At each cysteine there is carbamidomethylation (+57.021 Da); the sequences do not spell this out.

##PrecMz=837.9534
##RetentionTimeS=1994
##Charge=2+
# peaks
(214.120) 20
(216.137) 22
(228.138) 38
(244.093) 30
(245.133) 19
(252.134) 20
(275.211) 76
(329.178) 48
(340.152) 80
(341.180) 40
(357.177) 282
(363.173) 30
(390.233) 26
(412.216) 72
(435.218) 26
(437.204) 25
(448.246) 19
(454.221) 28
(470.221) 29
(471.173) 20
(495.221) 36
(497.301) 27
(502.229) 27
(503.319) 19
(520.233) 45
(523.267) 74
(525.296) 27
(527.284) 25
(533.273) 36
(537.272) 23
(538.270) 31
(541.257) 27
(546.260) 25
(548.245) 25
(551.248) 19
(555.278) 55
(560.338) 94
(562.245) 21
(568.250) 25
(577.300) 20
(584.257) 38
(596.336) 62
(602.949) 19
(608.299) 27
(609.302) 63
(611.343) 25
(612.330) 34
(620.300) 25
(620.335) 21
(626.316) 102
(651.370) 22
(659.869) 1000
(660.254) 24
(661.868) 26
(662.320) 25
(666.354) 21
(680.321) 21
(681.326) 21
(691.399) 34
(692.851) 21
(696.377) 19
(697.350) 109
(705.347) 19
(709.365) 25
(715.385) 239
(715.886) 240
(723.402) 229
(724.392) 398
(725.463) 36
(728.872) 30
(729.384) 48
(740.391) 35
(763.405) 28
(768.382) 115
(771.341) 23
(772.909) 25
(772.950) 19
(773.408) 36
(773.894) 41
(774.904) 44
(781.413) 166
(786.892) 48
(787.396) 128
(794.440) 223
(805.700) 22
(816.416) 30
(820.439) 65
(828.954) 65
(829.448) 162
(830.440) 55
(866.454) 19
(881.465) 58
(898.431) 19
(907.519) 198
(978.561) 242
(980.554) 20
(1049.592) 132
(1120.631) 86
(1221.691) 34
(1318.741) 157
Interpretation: NELKDPAISARAFSR 0.25; alternatively other 0.75
Observed mass: 1673.892 Da
Assignments: 659.869 y12++, 357.177 b3, 978.561 y9, 794.440 y7, 907.519 y8, 829.448 prec-NH3++, 1318.741 y12, 768.382 b7, 697.350 b6, 340.152 b3-NH3, 828.954 prec-H2O++, 881.465 b8, 329.178 a3, 244.093 b2, 680.321 b6-NH3

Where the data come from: Sampled organism(s): Flavobacterium sp. F52. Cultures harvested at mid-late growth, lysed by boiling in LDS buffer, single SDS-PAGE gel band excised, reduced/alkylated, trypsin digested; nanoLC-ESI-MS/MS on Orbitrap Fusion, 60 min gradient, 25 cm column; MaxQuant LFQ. Experimental condition: strain: DSM2064 (UW101); material: whole cells; medium: minimal A medium with xyloglucan. Enzyme: trypsin. Which instrument? Orbitrap Fusion.